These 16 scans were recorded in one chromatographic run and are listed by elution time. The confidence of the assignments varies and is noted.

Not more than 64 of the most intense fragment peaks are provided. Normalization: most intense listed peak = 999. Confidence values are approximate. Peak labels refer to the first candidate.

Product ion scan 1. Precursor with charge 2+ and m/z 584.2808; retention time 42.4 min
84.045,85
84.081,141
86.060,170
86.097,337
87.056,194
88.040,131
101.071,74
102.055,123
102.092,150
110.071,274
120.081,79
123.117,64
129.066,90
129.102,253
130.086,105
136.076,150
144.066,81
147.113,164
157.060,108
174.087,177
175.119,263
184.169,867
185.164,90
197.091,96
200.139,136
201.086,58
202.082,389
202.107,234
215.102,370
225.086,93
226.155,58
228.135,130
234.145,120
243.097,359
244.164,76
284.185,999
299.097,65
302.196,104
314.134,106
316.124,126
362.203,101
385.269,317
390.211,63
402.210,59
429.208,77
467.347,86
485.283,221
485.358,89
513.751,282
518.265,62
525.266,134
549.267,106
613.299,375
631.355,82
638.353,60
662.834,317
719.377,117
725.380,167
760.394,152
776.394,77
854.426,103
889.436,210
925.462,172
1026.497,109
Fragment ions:
- y1, 147.113
- y2, 234.145
- y3, 362.203
- y4, 525.266
- y5, 638.353
- y6, 725.380
- y7, 854.426
- y8, 925.462
- b2, 243.097
- b3, 314.134
- y1-H2O, 129.102
- y1-NH3, 130.086
- b2-H2O, 225.086
- a1, 86.060
- a2, 215.102
- Imm-E-H2O, 84.045
- Imm-K-NH3, 84.081
- Imm-L/I, 86.097
- Imm-Q, 101.071
- Imm-E, 102.055
- Imm-Y, 136.076
Match: (+42.01)-AEAESLYQSK (leaning)

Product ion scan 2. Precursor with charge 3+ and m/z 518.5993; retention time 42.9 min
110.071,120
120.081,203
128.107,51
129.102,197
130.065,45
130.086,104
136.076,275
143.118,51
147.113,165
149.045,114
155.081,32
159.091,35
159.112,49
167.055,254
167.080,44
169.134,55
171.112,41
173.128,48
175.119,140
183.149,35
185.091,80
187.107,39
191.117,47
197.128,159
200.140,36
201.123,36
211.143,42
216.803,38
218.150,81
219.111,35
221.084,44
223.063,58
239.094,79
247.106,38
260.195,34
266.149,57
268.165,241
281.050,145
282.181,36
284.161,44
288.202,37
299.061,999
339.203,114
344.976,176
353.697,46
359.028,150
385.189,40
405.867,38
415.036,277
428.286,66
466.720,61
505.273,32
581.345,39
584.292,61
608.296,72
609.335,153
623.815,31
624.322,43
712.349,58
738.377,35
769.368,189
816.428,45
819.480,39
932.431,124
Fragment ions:
- y1, 175.119
- y6, 584.292
- y8, 712.349
- y9, 769.368
- y9 2+, 385.189
- y10, 932.431
- y10 2+, 466.720
- y13 2+, 608.296
- b2, 197.128
- b3, 268.165
- b4, 339.203
- b6-H2O, 505.273
- a2, 169.134
- internal-PSV-H2O, 266.149
- internal-PSV, 284.161
- Imm-H, 110.071
- Imm-Y, 136.076
Match: (+26.02)-LGAAPSVYGGAGGHGTR (fairly confident)
Mods: an acetaldehyde adduct on the N-terminus; Calculated mass: 1552.7746 Da; Bonds covered: 8 of 16; Order not shown by the fragments: L1-G2, P5-V7, G10-A11, G12-T16

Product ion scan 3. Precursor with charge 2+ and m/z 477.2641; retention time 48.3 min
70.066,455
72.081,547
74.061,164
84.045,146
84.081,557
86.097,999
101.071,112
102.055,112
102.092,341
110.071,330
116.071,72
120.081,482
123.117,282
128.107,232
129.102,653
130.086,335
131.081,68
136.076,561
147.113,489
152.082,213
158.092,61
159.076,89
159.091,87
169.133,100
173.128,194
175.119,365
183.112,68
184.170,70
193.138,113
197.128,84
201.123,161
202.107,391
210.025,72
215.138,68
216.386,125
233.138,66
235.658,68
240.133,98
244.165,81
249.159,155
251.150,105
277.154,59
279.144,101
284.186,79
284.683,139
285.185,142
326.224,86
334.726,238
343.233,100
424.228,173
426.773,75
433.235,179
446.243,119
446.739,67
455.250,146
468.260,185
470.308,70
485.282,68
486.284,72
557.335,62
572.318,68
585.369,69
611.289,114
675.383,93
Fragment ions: no assignments
Match: unassigned

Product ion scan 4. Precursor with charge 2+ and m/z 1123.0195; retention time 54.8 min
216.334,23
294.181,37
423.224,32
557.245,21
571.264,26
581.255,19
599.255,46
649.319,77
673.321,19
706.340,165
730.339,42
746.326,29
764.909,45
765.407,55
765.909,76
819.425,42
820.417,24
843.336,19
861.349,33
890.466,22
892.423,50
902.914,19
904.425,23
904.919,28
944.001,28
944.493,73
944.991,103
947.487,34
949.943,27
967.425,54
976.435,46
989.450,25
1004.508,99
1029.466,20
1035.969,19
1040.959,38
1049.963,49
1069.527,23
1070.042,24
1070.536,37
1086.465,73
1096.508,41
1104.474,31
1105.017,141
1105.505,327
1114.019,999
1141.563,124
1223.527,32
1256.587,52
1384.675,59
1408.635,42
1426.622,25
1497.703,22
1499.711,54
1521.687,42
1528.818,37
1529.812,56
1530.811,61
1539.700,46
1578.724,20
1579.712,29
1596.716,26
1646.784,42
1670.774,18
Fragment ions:
- y2, 294.181
- y3, 423.224
- y5, 649.319
- y6, 706.340
- y7, 819.425
- y8, 890.466
- y9, 947.487
- y10, 1004.508
- y11, 1141.563
- y12, 1256.587
- y13, 1384.675
- y14, 1499.711
- y15, 1646.784
- y16 2+, 892.423
- b5, 599.255
- b6, 746.326
- b7, 861.349
- b8, 989.450
- b9, 1104.474
- b13, 1426.622
- b14, 1539.700
- b15, 1596.716
- b18 2+, 976.435
- b19 2+, 1049.963
- b7-H2O, 843.336
- b9-H2O, 1086.465
- b10-H2O, 1223.527
- b14-H2O, 1521.687
- b15-H2O, 1578.724
- b17-H2O 2+, 902.914
- b18-H2O 2+, 967.425
- b19-H2O 2+, 1040.959
- a5, 571.264
- precursor-H2O 2+, 1114.019
Match: (+42.01)-ASFNHFDKDHGGALGPEEFK (leaning)

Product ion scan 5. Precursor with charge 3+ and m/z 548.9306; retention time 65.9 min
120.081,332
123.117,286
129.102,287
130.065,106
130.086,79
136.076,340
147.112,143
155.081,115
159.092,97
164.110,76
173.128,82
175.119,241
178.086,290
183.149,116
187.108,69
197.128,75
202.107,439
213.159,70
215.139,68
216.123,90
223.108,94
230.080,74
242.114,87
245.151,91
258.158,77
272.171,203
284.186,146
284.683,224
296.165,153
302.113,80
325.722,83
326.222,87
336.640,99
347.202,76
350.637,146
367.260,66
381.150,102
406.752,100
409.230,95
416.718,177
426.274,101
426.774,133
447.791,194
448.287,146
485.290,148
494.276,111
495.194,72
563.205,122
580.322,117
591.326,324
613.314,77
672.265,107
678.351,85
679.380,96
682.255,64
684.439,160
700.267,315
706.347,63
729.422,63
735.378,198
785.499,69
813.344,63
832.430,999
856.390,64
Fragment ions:
- y1, 175.119
- y3, 347.202
- y4, 494.276
- y5, 591.326
- y5 2+, 296.165
- y6, 678.351
- y7, 735.378
- y8, 832.430
- y8 2+, 416.718
- b4, 563.205
- b5, 700.267
- b5 2+, 350.637
- b6, 813.344
- b2-H2O, 302.113
- b5-H2O, 682.255
- a1, 178.086
- internal-PG, 155.081
- internal-PGS, 242.114
- internal-DQH, 381.150
- internal-NDQH, 495.194
- Imm-F, 120.081
- Imm-Y, 136.076
Match: (+42.01)-YNDQHIPGSPFTAR (fairly confident)
Mods: acetylation on the N-terminus; Calculated mass: 1643.7692 Da; Bonds covered: 9 of 13; Order not shown by the fragments: Y1-Q4, T12-A13

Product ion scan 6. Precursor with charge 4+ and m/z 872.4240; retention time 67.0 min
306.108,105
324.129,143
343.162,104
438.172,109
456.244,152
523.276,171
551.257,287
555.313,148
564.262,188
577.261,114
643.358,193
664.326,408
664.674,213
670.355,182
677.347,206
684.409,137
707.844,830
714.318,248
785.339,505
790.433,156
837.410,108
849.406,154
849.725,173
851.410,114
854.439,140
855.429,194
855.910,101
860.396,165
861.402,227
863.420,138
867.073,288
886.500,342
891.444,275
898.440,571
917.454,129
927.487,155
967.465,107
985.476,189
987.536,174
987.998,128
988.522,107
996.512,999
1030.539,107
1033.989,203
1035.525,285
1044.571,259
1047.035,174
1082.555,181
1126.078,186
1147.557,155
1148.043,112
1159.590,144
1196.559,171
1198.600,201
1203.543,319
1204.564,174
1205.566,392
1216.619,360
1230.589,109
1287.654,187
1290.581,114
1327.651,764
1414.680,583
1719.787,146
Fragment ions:
- y6, 564.262
- y7, 677.347
- y8, 790.433
- y9, 927.487
- y12, 1230.589
- y13, 1327.651
- y13 2+, 664.326
- y14, 1414.680
- y14 2+, 707.844
- b9-H2O, 898.440
- b17-H2O 2+, 891.444
- internal-DGGI, 343.162
- internal-AH(+57.02)DG, 438.172
Match: VC(+57.02)ALGESKAH(+57.02)DGGIYAISWSPDSTHLLSASGDK (doubtful); or VC(+57.02)ALGESKAHD(+57.02)GGIYAISWSPDSTHLLSASGDK (doubtful); or VC(+57.02)ALGE(+57.02)SKAHDGGIYAISWSPDSTHLLSASGDK (doubtful); or (+57.02)-VC(+57.02)ALGESKAHDGGIYAISWSPDSTHLLSASGDK (doubtful)

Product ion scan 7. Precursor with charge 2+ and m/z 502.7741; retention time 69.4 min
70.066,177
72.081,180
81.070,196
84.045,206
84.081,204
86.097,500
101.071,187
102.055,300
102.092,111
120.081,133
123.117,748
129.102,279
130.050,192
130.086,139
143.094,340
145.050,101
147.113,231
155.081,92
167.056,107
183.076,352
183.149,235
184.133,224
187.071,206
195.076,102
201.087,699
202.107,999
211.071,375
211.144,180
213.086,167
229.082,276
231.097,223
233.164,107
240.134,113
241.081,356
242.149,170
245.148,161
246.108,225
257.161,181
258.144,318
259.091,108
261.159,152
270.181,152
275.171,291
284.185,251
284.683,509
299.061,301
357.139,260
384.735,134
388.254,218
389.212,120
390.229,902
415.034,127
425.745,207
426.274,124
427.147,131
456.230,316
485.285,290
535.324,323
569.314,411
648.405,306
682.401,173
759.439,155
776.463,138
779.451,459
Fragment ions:
- y1, 147.113
- y2, 275.171
- y3, 388.254
- y4, 535.324
- y5, 648.405
- y6, 776.463
- b2, 229.082
- b3, 357.139
- y1-H2O, 129.102
- y1-NH3, 130.086
- y2-H2O, 257.161
- y2-NH3, 258.144
- y6-NH3, 759.439
- b2-H2O, 211.071
- a1, 130.050
- a2, 201.087
- Imm-Q-NH3, 84.045
- Imm-K-NH3, 84.081
- Imm-L/I, 86.097
- Imm-Q, 101.071
- Imm-F, 120.081
Match: (+42.01)-DAQLFIQK (leaning)

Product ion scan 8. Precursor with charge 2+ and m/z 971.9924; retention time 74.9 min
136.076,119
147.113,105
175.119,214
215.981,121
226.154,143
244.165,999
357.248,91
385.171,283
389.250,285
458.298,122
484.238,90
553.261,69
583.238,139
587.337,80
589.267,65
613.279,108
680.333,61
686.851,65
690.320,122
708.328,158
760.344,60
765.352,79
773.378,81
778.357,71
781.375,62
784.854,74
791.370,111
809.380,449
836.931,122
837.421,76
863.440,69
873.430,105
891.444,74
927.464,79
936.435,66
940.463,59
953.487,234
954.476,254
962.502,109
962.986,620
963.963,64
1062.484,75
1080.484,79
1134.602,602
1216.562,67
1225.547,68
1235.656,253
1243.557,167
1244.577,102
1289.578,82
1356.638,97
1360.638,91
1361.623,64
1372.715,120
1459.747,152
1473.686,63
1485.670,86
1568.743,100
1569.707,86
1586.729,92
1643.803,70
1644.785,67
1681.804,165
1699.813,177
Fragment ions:
- y1, 147.113
- y2, 244.165
- y3, 357.248
- y4, 458.298
- y5, 587.337
- y10, 1134.602
- y11, 1235.656
- y12, 1372.715
- y12 2+, 686.851
- y13, 1459.747
- y15 2+, 836.931
- b3, 385.171
- b4, 484.238
- b6, 708.328
- b7, 809.380
- b10, 1080.484
- b11, 1243.557
- b12, 1356.638
- b13, 1485.670
- b14, 1586.729
- b15, 1699.813
- y2-H2O, 226.154
- b5-H2O, 553.261
- b6-H2O, 690.320
- b7-H2O, 791.370
- b10-H2O, 1062.484
- b11-H2O, 1225.547
- b11-H2O 2+, 613.279
- b14-H2O, 1568.743
- b14-NH3, 1569.707
- b14-H2O 2+, 784.854
- b15-H2O, 1681.804
- a6, 680.333
- precursor-H2O 2+, 962.986
- Imm-Y, 136.076
Match: (+42.01)-LDNVSHTPSSYIETLPK (tentative)

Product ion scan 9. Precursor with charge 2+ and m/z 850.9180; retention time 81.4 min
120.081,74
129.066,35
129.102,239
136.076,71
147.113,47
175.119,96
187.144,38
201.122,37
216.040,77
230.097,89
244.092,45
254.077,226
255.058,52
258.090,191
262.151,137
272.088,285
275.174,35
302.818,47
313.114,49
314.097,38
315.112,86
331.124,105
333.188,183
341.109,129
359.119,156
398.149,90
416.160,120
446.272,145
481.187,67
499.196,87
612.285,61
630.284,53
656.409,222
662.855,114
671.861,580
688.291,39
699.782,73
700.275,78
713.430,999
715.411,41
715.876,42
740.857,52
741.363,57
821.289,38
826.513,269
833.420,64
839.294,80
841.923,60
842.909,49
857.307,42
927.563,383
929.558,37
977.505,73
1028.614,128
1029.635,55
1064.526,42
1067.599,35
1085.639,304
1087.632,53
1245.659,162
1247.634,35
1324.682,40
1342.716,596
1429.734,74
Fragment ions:
- y1, 175.119
- y2, 262.151
- y3, 333.188
- y4, 446.272
- y6, 656.409
- y7, 713.430
- y8, 826.513
- y9, 927.563
- y10, 1028.614
- y11, 1085.639
- y12, 1245.659
- y13, 1342.716
- y13 2+, 671.861
- b2, 272.088
- b3, 359.119
- y13-H2O 2+, 662.855
- b2-H2O, 254.077
- b2-NH3, 255.058
- b3-H2O, 341.109
- b8-H2O, 857.307
- a1, 129.066
- a2, 244.092
- a3, 331.124
- internal-PC(+57.02)-CO, 230.097
- internal-PC(+57.02), 258.090
- internal-PC(+57.02)G, 315.112
- internal-PC(+57.02)GT, 416.160
Match: (+42.01)-NDSPC(+57.02)GTTIGPILASR (leaning)

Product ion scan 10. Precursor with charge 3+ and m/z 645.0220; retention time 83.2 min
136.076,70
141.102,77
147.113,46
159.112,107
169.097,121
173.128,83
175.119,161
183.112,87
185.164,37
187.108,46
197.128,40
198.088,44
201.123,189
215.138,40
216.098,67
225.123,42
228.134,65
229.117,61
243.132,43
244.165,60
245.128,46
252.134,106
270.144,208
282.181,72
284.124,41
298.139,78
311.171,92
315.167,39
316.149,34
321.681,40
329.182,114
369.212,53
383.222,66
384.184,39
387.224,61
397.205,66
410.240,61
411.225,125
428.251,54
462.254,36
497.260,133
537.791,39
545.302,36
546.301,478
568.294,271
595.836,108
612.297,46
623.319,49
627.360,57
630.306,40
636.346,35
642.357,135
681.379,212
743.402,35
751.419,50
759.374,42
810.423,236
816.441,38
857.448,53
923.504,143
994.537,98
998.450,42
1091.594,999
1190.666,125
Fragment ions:
- y1, 175.119
- y4, 497.260
- y5, 568.294
- y6, 681.379
- y7, 810.423
- y8, 923.504
- y8 2+, 462.254
- y9, 994.537
- y10, 1091.594
- y10 2+, 546.301
- y11, 1190.666
- y11 2+, 595.836
- b2, 201.123
- b4, 387.224
- b6, 630.306
- y7-NH3 2+, 397.205
- y10-NH3 2+, 537.791
- b2-H2O, 183.112
- b3-H2O, 270.144
- b4-H2O, 369.212
- b6-H2O, 612.297
- a2, 173.128
- internal-PA-CO, 141.102
- internal-SV-CO, 159.112
- internal-PA, 169.097
- internal-SV, 187.108
- internal-VP, 197.128
- internal-LE-CO, 215.138
- internal-LE-H2O, 225.123
- internal-VQ, 228.134
- internal-S(+27.99)I, 229.117
- internal-LE, 243.132
- internal-PAL, 282.181
- internal-SVQ, 315.167
- internal-PALE, 411.225
Match: ISSVQS(+27.99)IVPALEIANAHR (tentative); or ISS(+27.99)VQSIVPALEIANAHR (doubtful); or (+27.99)-ISSVQSIVPALEIANAHR (doubtful)

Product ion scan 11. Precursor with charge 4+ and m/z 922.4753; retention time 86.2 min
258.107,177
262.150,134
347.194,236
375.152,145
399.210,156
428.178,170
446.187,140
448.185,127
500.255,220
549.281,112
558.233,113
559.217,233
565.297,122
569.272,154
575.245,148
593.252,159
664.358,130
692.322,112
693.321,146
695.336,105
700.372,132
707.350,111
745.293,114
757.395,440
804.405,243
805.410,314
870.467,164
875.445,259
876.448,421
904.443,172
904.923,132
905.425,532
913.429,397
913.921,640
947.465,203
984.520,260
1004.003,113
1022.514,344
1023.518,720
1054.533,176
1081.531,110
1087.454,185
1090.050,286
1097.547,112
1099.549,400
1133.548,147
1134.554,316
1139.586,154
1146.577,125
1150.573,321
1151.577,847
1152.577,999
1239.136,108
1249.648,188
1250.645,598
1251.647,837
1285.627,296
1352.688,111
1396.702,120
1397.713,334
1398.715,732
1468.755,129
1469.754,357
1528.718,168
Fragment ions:
- y6, 695.336
- y18 2+, 947.465
- y19 2+, 1004.003
- y20 2+, 1054.533
- y21 2+, 1090.050
- y22 2+, 1139.586
- y24 2+, 1239.136
- b10, 1097.547
- b10 2+, 549.281
- y21-NH3 2+, 1081.531
- b5-NH3 2+, 262.150
Match: QSKPVTTPEEIAQVATISAN(+0.98)GDKDIGNIISDAM(+15.99)KK (tentative); or QSKPVTTPEEIAQVATISANGDKDIGN(+0.98)IISDAM(+15.99)KK (doubtful)

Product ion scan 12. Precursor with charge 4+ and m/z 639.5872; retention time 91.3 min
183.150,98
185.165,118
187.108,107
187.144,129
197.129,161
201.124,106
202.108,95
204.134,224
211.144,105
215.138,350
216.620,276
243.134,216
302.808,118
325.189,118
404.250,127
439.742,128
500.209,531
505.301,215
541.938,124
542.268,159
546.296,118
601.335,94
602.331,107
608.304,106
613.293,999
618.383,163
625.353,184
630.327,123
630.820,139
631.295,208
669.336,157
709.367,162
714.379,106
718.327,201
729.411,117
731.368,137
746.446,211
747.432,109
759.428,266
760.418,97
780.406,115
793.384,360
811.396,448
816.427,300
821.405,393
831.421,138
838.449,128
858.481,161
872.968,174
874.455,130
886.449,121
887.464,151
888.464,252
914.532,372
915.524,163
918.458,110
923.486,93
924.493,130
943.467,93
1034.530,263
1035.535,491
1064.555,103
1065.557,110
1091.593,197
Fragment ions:
- y2, 204.134
- y4, 404.250
- y5, 505.301
- y6, 618.383
- y7, 746.446
- y9, 914.532
- y13 2+, 714.379
- y15 2+, 816.427
- y16 2+, 872.968
- y17 2+, 923.486
- b4, 500.209
- b5, 613.293
- b7, 811.396
- b8, 924.493
- b14 2+, 821.405
- y2-NH3, 187.108
- y7-NH3, 729.411
- b7-H2O, 793.384
- internal-LP-CO, 183.150
- internal-TL-CO, 187.144
- internal-TL-H2O, 197.129
- internal-TV, 201.124
- internal-LP, 211.144
- internal-TL, 215.138
Match: (+42.01)-DRADLPTLGFTHFQPAQLTTVGK (leaning)

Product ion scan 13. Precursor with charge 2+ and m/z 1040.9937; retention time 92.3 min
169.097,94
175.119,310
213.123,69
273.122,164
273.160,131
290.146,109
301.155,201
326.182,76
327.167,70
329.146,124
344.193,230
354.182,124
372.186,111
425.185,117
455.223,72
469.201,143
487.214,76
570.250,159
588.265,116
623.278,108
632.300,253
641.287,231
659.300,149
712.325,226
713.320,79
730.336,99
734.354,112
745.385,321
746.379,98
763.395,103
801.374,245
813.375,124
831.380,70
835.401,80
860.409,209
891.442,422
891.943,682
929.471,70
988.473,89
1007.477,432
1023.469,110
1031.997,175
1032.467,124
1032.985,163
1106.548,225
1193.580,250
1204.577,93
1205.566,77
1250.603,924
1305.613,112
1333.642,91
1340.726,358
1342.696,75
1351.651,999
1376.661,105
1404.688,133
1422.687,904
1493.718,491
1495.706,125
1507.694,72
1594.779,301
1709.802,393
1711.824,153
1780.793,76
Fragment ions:
- y1, 175.119
- y2, 290.146
- y5, 632.300
- y6, 745.385
- y7, 860.409
- y8, 1007.477
- y9, 1106.548
- y10, 1193.580
- y11, 1250.603
- y12, 1351.651
- y13, 1422.687
- y14, 1493.718
- y15, 1594.779
- y16, 1709.802
- b4, 273.122
- b5, 372.186
- b6, 487.214
- b7, 588.265
- b8, 659.300
- b9, 730.336
- b10, 831.380
- y12-H2O, 1333.642
- y13-H2O, 1404.688
- b6-H2O, 469.201
- b7-H2O, 570.250
- b8-H2O, 641.287
- b9-H2O, 712.325
- b10-H2O, 813.375
- a5, 344.193
- precursor-H2O 2+, 1031.997
- internal-GGVD, 329.146
Match: GTGGVDTAATGSVFDIS(+27.99)NLDR (fairly confident)
Mods: formylation on S17; Calculated mass: 2079.9709 Da; Bonds covered: 15 of 20; Order not shown by the fragments: G1-G4, S17-L19

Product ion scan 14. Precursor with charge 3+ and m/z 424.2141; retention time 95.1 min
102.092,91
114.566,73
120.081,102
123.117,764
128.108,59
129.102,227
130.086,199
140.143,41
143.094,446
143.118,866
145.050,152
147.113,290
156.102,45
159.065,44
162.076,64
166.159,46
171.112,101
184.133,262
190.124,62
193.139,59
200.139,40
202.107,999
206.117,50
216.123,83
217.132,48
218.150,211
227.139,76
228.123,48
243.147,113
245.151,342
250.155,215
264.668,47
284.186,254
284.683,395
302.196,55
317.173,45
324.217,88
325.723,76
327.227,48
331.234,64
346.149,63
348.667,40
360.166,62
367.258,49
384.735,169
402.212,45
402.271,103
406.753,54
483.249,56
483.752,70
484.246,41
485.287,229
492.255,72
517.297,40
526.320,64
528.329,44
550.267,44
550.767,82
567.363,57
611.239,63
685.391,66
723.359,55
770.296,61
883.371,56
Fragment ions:
- y1, 147.113
- y2, 218.150
- y3, 331.234
- y4, 402.271
- y10 2+, 550.767
- b2, 171.112
- y1-H2O, 129.102
- y1-NH3, 130.086
- y2-H2O, 200.139
- y7-H2O, 723.359
- y9-H2O 2+, 484.246
- a2, 143.118
- Imm-F, 120.081
Match: GIDPFSLDALAK, carrying an aluminium ion in place of three protons (+23.958 Da) at an undetermined site (tentative)

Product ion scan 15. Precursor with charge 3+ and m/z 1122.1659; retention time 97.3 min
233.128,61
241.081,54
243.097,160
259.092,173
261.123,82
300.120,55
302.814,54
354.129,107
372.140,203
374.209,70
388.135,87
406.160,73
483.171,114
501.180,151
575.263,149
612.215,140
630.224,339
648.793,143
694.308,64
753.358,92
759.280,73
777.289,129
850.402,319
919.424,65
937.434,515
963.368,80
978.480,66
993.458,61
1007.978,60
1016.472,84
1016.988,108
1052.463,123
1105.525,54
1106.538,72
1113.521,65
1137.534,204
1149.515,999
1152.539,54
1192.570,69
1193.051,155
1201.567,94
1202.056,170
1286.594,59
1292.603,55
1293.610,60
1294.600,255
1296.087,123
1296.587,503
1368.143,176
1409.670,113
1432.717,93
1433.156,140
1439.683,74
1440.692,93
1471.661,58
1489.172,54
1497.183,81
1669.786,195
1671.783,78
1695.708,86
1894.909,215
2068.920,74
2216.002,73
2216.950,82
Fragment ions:
- y7, 753.358
- y8, 850.402
- y9, 937.434
- y10, 1052.463
- y11, 1149.515
- y11 2+, 575.263
- y12, 1296.587
- y12 2+, 648.793
- y13, 1409.670
- y15, 1669.786
- y17, 1894.909
- y18 2+, 1016.472
- y20 2+, 1137.534
- y21 2+, 1201.567
- y22 2+, 1294.600
- y23 2+, 1368.143
- y25 2+, 1497.183
- b2, 243.097
- b3, 372.140
- b4, 501.180
- b5, 630.224
- b6, 777.289
- b7, 963.368
- b13, 1695.708
- b16, 2068.920
- b17, 2216.002
- y4-NH3 2+, 261.123
- y9-H2O, 919.424
- y18-NH3 2+, 1007.978
- y21-H2O 2+, 1192.570
- y21-NH3 2+, 1193.051
- b3-H2O, 354.129
- b4-H2O, 483.171
- b5-H2O, 612.215
- b6-H2O, 759.280
- internal-EE-H2O, 241.081
- internal-EE, 259.092
- internal-PDS, 300.120
- internal-PYI, 374.209
- internal-EEE, 388.135
- internal-EEF, 406.160
Match: (+42.01)-EAEEEFWQNQHPQPYIFPDSPGGTSFER (fairly confident)
Mods: acetylation on the N-terminus; Calculated mass: 3363.4745 Da; Bonds covered: 17 of 27; Order not shown by the fragments: E1-A2, N9-Q10, P12-Q13, P14-Y15, G22-R28

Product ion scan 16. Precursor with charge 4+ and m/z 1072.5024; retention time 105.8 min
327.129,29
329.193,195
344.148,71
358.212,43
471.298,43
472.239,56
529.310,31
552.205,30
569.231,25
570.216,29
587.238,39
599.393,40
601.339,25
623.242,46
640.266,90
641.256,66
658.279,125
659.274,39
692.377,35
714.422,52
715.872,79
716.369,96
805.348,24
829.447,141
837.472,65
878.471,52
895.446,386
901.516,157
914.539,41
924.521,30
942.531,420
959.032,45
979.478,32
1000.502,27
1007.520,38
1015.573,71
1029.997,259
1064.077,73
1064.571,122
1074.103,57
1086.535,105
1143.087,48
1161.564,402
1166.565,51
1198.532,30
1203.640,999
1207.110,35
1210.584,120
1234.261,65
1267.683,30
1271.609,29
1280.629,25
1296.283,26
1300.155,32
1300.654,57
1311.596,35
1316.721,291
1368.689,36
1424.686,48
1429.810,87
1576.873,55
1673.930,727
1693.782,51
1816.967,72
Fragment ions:
- y13 2+, 715.872
- y16 2+, 895.446
- y19 2+, 1029.997
- y20 2+, 1086.535
- y21 2+, 1143.087
- y22 2+, 1207.110
- y23 2+, 1300.155
- y24 2+, 1368.689
- y30 3+, 1161.564
- y31 3+, 1210.584
- y32 3+, 1234.261
- b6, 587.238
- b7, 658.279
- b8, 805.348
- b3-H2O, 327.129
- b6-H2O, 569.231
- b6-NH3, 570.216
- b7-H2O, 640.266
- b7-NH3, 641.256
- y13 2+ M+1, 716.369
- y23 2+ M+1, 1300.654
Match: (+42.01)-SNTGGQAFPQC(+57.02)VFDHWQILPGDPFDNSSRPSQVVAETR (doubtful)

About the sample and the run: The sample was sourced from Mus musculus. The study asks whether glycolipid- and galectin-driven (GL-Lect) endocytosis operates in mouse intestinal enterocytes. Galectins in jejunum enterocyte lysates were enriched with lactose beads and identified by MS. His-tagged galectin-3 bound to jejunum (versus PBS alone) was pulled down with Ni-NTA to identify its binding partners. Conditions of this sample: strain: C57BL/6; material: jejunum enterocytes. Digestion of the proteins employed trypsin. These are HCD spectra.